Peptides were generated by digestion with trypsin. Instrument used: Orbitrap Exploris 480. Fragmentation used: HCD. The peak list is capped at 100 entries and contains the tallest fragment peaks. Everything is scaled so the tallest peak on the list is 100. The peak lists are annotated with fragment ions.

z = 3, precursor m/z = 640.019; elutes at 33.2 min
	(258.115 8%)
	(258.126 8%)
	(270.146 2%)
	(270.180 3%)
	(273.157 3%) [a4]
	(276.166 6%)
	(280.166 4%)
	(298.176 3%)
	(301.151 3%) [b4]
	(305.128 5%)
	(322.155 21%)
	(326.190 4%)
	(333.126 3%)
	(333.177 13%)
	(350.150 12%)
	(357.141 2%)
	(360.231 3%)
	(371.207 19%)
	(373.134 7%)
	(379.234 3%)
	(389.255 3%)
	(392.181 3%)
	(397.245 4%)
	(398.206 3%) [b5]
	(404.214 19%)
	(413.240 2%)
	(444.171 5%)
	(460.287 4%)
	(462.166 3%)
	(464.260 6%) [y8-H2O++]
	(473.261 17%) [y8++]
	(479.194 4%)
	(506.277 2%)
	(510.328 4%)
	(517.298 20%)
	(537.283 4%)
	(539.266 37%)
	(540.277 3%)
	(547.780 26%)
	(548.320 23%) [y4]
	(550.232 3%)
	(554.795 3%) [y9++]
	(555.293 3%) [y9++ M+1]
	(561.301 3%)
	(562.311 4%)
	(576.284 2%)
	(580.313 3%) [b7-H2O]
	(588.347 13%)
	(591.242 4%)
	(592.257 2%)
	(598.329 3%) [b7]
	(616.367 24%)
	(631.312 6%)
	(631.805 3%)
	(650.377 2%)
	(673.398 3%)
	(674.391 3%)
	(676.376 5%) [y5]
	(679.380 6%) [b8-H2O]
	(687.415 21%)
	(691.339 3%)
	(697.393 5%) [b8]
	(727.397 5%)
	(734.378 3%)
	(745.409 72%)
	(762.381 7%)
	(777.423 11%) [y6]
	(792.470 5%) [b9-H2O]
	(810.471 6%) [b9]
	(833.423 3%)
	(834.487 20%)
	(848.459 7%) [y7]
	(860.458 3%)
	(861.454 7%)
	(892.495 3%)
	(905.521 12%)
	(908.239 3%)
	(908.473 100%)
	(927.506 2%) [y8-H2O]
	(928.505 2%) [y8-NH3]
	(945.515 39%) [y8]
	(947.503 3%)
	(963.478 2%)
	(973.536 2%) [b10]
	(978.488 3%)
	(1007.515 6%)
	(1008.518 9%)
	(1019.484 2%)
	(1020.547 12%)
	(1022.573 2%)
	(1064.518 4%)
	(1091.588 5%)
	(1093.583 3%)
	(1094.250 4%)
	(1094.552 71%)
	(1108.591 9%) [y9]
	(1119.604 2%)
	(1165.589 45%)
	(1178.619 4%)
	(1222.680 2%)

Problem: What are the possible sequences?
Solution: ATGAPLSVLYPATQPLYR
Assignment confidence: firm
Other contenders: -
Further peaks fit a co-eluting peptide: IAWYEVLAGEK [z=2] - y3 333.18, b3 371.21, y4 404.21, y5 517.30, y6 616.37, y7 745.41, b6 762.38, y8 908.47, y9 1094.55, y10 1165.59